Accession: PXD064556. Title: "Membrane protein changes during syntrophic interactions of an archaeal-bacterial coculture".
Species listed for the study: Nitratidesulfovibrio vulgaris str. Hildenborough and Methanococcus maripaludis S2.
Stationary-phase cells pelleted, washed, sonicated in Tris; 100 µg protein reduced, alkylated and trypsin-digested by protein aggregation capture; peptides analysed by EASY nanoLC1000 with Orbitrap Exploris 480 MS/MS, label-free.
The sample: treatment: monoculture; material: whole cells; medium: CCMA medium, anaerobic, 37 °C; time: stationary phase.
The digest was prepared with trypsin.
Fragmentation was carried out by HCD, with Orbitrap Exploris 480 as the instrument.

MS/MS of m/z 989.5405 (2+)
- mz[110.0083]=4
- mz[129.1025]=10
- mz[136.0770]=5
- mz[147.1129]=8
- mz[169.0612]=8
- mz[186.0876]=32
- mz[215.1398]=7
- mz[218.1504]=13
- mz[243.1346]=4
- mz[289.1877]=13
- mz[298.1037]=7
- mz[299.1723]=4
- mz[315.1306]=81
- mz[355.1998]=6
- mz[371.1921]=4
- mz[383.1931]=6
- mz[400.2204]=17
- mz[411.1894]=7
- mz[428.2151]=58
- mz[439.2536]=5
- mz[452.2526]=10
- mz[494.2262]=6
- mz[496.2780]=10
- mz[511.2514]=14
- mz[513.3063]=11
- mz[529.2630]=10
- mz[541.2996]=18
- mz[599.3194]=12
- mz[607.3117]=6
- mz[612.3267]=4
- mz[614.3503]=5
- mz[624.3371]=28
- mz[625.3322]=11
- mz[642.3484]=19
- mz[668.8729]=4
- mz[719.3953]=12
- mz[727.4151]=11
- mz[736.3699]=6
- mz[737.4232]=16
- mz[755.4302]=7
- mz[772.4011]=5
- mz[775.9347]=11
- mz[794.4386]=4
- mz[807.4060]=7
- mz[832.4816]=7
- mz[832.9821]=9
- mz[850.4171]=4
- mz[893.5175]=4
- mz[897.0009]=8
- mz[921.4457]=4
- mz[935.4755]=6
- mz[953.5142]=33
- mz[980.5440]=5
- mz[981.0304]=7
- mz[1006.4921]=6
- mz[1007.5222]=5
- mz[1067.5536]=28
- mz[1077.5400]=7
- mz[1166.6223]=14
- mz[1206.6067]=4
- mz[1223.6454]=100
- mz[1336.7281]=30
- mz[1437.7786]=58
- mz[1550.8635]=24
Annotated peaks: {"129.1025": "y1-18", "136.0770": "immonium Y", "147.1129": "y1", "169.0612": "b2-17", "186.0876": "b2", "215.1398": "int. IT", "218.1504": "y2", "243.1346": "int. EI", "289.1877": "y3", "298.1037": "b3-17", "315.1306": "b3", "355.1998": "int. PEK", "371.1921": "int. QEI", "400.2204": "a4", "411.1894": "b4-17", "428.2151": "b4", "452.2526": "y4", "513.3063": "a5", "541.2996": "b5", "599.3194": "y5", "612.3267": "y11^2", "614.3503": "a6", "624.3371": "b6-18", "642.3484": "b6", "668.8729": "y12^2", "719.3953": "y13^2", "727.4151": "y6", "736.3699": "int. PEKFYA", "737.4232": "b7-18", "755.4302": "b7", "775.9347": "y14^2", "794.4386": "b8-18", "832.4816": "y15^2", "832.9821": "y15^2 13C", "893.5175": "b9-18", "897.0009": "y16^2", "953.5142": "y8", "981.0304": "prec-17^2", "1067.5536": "y9", "1166.6223": "y10", "1223.6454": "y11", "1336.7281": "y12", "1437.7786": "y13", "1550.8635": "y14"}
Putative IDs:
1. GQEIITIGVNPEKFYAAK (confidence 99%)
PTMs: none; Molecular formula: C91H144N22O27; Error: +4.7 ppm; Intensity explained: 86%; Bonds covered: 15 of 17; Source protein: Large ribosomal subunit protein uL16 (rpl10e, Q6LXR0); Neutral mass: 1977.066 Da; Order taken from the database: G1-Q2, P11-E12